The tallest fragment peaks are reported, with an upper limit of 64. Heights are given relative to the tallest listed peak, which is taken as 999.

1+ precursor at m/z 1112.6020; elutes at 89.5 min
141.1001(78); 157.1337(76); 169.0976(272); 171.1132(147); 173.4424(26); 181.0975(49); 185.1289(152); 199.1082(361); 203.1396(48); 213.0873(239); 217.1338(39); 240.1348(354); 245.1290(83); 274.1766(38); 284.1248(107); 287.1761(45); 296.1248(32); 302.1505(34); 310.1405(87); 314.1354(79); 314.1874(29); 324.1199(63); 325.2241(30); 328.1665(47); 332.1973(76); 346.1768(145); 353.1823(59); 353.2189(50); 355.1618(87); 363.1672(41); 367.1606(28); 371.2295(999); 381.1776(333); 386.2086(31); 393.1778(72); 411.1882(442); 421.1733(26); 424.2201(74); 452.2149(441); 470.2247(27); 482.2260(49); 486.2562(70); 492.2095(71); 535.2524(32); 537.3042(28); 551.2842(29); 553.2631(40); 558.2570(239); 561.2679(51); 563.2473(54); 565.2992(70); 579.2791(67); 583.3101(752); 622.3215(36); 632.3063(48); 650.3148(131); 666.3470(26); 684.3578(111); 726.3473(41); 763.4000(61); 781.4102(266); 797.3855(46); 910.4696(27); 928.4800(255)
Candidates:
1) AIFPTPDPAAL (0.99)
Modified residues: none
Calculated mass: 1111.5914 Da
Precursor mass error: +3.0 ppm
Share of listed intensity explained: 66%
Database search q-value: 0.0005
Neutral mass: 1111.595 Da
Stretches of unproven order: A1-I2, A10-L11
Peak annotations: 157.1337: a2+, 185.1289: b2+, 203.1396: y2+, 240.1348: int PAA, 274.1766: y3+, 284.1248: int DPA, 296.1248: int TPD-H2O, 310.1405: int PDP, 314.1354: int TPD, 328.1665: int FPT-H2O, 332.1973: b3+, 346.1768: int FPT, 353.2189: y4-H2O+, 355.1618: int DPAA, 371.2295: y4+, 381.1776: int PDPA, 411.1882: int PTPD, 452.2149: int PDPAA, 486.2562: y5+, 565.2992: y6-H2O+, 579.2791: int PTPDPA, 583.3101: y6+, 666.3470: y7-H2O+, 684.3578: y7+, 763.4000: y8-H2O+, 781.4102: y8+, 910.4696: b9+, 928.4800: y9+

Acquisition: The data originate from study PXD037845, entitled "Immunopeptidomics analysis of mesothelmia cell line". The biological material was derived from Homo sapiens. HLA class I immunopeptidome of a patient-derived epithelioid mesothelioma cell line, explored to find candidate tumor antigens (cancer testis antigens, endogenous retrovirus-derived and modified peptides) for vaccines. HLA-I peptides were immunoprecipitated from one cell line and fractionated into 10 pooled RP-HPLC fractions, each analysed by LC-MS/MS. No protease step here; the peptides were measured undigested. The mass spectrometer used for acquisition was Orbitrap Fusion.